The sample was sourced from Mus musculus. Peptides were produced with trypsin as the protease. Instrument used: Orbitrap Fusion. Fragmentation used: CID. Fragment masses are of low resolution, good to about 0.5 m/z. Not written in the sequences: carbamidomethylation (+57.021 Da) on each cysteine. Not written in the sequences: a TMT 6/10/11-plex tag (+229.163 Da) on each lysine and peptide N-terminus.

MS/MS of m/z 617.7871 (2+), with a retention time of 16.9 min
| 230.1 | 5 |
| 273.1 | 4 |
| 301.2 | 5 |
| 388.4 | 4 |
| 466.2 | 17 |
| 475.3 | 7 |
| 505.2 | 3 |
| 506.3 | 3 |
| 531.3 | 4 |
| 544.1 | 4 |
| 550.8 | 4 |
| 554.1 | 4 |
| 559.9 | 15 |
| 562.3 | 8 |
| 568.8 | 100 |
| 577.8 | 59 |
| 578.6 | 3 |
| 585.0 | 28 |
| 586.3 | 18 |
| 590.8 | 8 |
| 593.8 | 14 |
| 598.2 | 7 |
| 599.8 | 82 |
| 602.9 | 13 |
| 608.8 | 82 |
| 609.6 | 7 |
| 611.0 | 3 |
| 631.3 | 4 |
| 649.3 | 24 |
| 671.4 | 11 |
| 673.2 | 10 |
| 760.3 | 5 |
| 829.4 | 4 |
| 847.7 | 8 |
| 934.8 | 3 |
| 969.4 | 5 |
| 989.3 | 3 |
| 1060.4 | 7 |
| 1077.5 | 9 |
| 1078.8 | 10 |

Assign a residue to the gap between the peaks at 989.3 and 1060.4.
The two peaks differ by 71.1; this matches alanine (A), residue mass 71.0.

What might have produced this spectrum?
1. ASSSSPY[Phospho]AR | 0.98

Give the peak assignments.
608.8 prec-H2O^2 | 649.3 b5 | 586.3 y4 | 673.2 y5 | 562.3 b4 | 475.3 b3 | 1060.4 b8 | 760.3 y6 | 301.2 b1 | 273.1 a1 | 631.3 b5-H2O | 388.4 b2 | 829.4 y7-H2O | 989.3 b7

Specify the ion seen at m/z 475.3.
m/z 475.3 represents b3, namely the first 3 residues (ASS), charge 1+.

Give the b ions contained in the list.
b1, b2, b3, b4, b5, b7 and b8.

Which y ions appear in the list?
y4, y5 and y6.